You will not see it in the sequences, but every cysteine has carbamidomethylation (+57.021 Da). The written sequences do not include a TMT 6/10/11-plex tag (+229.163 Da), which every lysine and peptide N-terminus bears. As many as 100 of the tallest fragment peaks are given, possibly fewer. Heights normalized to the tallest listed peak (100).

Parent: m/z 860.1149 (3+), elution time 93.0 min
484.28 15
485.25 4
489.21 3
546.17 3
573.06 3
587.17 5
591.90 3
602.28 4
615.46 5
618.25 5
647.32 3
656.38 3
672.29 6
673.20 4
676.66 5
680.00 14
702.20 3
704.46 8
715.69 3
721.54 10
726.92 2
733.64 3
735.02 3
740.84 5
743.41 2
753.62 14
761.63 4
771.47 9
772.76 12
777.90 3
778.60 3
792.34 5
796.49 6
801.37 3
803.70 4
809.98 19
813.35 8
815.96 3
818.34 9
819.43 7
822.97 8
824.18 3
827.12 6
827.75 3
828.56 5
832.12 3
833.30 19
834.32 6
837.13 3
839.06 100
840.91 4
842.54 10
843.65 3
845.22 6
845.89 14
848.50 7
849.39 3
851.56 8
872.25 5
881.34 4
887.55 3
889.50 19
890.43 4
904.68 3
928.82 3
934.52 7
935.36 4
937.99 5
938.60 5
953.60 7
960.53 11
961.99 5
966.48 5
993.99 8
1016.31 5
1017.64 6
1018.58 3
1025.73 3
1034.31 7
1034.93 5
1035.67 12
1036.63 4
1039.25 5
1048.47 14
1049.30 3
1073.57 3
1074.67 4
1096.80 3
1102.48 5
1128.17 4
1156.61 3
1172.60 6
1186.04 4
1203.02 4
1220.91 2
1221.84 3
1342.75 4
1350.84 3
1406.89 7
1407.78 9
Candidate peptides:
* GTGVQVYTHGEM[Oxidation]LAANGYPVLR: 99%
Modifications: oxidation on M12; Calculated monoisotopic mass: 2577.3212 Da; Mass error: +0.6 ppm; Share of listed intensity explained: 31%; Residues whose order the peaks leave open: G1-V6, G10-E11, P19-R22
Marked peaks: [(889.50, "y8"), (809.98, "b13^2"), (484.28, "y4"), (1048.47, "b18^2"), (753.62, "b12^2"), (680.00, "b11^2"), (845.89, "b14^2"), (1035.67, "b8"), (772.76, "y14^2"), (960.53, "y9"), (771.47, "b6"), (818.34, "y7"), (704.46, "y6"), (934.52, "b7"), (1172.60, "b9"), (1036.63, "b8+i"), (935.36, "b7+i"), (485.25, "y4+i"), (890.43, "y8+i"), (1073.57, "y10"), (647.32, "y5")]

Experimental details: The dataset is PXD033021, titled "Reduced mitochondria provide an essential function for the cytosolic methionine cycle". The biological material was derived from Paratrimastix pyriformis. Recorded for this sample: material: cells; tmt channels: differential centrifugation subcellular fractions (LOPIT). Proteins were subjected to digestion with trypsin. Data were collected with CID fragmentation on Orbitrap Fusion. Fragment tolerance: 0.5 m/z.